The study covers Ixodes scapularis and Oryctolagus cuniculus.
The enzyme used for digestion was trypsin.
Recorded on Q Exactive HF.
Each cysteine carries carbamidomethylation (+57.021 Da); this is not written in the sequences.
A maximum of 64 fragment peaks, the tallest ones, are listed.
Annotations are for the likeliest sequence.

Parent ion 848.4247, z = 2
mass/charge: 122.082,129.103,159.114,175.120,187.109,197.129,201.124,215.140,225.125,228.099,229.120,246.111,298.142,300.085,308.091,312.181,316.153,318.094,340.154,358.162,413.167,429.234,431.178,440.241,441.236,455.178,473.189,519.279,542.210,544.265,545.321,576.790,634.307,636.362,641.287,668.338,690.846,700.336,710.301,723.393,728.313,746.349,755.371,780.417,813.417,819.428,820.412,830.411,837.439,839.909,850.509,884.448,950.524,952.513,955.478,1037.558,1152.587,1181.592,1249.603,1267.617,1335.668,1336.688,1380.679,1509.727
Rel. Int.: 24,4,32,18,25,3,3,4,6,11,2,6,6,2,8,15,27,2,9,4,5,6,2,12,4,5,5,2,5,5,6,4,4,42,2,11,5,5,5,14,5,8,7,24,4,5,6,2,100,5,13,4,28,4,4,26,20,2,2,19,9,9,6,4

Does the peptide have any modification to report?
No modification to report.

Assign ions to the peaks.
175.120 y1
312.181 y2
440.241 y3
636.362 y5
723.393 y6
780.417 y7
837.439 y8
950.524 y9
1037.558 y10
519.279 y10++
1152.587 y11
576.790 y11++
1267.617 y12
634.307 y12++
1380.679 y13
690.846 y13++
1509.727 y14
755.371 y14++
187.109 b2
316.153 b3
429.234 b4
544.265 b5
819.428 y8-H2O
820.412 y8-NH3
1249.603 y12-H2O
298.142 b3-H2O
641.287 b6-H2O
728.313 b7-H2O
159.114 a2
839.909 p-NH3++
197.129 int PV
201.124 int SL
229.120 int VE
300.085 int DDS-H2O
318.094 int DDS
340.154 int ELD-H2O
358.162 int ELD
431.178 int LDDS
473.189 int ELDD

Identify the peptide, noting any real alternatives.
SVELDDSLGGSPVQHR (very high, 99%)

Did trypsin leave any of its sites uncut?
It has none.

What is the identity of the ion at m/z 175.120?
The peak at m/z 175.120 comes from y1, that is, the last residue (R), charge 1+.

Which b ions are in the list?
b2, b3, b4 and b5.

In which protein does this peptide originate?
Putative actin regulatory protein supervillin gelsolin/villin family (A0A4D5RIY5, Ixodes scapularis), residues 123 to 138; number of other genes with the same peptide: 1.